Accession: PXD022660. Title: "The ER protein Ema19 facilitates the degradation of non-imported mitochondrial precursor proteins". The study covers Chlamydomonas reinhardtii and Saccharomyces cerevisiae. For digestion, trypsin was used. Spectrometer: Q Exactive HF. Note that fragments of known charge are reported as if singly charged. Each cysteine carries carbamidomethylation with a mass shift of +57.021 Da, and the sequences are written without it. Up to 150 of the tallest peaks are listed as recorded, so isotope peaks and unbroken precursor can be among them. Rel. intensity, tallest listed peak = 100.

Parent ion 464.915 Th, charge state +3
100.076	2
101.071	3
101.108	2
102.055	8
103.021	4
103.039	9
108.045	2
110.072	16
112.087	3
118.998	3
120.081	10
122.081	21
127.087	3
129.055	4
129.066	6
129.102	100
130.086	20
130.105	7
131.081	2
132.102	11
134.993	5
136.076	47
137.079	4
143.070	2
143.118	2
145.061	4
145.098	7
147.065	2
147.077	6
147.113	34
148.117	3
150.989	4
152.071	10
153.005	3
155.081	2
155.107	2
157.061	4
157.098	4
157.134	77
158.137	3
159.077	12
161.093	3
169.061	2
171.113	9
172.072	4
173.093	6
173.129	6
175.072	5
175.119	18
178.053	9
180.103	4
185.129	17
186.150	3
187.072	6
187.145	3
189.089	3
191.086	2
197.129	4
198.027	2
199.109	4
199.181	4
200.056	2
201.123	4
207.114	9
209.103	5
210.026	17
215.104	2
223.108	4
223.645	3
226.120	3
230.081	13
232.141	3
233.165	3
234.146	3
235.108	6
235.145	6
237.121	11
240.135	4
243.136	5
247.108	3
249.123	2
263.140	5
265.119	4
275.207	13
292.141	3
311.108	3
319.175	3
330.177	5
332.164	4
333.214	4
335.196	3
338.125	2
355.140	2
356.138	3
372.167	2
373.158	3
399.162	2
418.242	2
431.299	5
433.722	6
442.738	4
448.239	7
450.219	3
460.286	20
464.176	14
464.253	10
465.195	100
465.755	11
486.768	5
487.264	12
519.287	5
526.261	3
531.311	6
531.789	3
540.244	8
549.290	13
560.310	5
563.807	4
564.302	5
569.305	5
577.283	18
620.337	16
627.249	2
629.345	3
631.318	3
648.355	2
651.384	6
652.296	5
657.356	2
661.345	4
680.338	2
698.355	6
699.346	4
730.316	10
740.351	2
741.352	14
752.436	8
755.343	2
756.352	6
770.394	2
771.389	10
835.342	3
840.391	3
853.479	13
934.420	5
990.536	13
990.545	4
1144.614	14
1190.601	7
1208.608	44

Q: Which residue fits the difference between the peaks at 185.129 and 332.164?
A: The residue matching the gap of 147.035 is methionine (M) with oxidation, residue mass 147.035.

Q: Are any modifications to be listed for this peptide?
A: Yes, report oxidation on M3.

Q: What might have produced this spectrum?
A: AIM[Oxidation]AHTTGYGVKK
Confidence: 99%

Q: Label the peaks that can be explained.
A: 101.108 (imm K); 110.072 (imm H); 129.102 (y1-H2O); 130.086 (y1-NH3); 130.105 (y1-H2O M+1); 136.076 (imm Y); 137.079 (imm Y M+1); 147.113 (y1); 148.117 (y1 M+1); 157.134 (a2); 158.137 (a2 M+1); 185.129 (b2); 275.207 (y2); 332.164 (b3); 356.138 (int M[Oxidation]AH); 418.242 (y8-H2O++); 431.299 (y4); 486.768 (y9-H2O++); 651.384 (y6); 661.345 (y12++); 752.436 (y7); 853.479 (y8); 990.536 (y9); 1144.614 (y11-CH4SO); 1190.601 (y11-H2O); 1208.608 (y11)

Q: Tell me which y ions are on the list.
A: y1, y2, y4, y6, y7, y8, y9, y11 and y12.

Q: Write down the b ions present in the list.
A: b2 and b3.

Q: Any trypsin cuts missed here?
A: The peptide has 1, after K12.

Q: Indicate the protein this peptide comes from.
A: eIF-2-alpha kinase activator GCN1 (GCN1, P33892, Saccharomyces cerevisiae), residues 1435 to 1447.